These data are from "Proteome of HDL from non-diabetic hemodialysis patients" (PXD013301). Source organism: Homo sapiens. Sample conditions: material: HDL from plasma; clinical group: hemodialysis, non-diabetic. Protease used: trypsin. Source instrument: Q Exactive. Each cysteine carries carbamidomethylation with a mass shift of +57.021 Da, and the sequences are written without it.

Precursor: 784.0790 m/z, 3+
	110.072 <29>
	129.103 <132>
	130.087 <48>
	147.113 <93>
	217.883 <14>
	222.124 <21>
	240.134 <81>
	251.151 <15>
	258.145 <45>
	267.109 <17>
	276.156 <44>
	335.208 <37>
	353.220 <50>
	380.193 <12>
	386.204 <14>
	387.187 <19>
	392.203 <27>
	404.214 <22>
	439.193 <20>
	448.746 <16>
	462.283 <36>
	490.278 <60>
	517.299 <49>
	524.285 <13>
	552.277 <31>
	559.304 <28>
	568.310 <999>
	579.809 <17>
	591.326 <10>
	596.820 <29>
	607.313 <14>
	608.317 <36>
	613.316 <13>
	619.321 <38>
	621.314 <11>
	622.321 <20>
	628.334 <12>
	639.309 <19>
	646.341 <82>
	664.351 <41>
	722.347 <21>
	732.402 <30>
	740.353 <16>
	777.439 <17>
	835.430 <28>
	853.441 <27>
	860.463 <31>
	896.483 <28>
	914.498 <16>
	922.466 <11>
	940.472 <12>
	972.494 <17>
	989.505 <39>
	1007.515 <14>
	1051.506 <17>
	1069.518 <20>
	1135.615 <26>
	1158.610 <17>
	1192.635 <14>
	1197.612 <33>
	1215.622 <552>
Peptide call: M(ox)AQQRALPQSKETLLQSYNK
Posterior probability: 35%
Ion assignments: 129.103: y1-18, 130.087: y1-17, 147.113: y1, 619.321: b11-18^2, 628.334: b11^2, 639.309: y5, 860.463: y15^2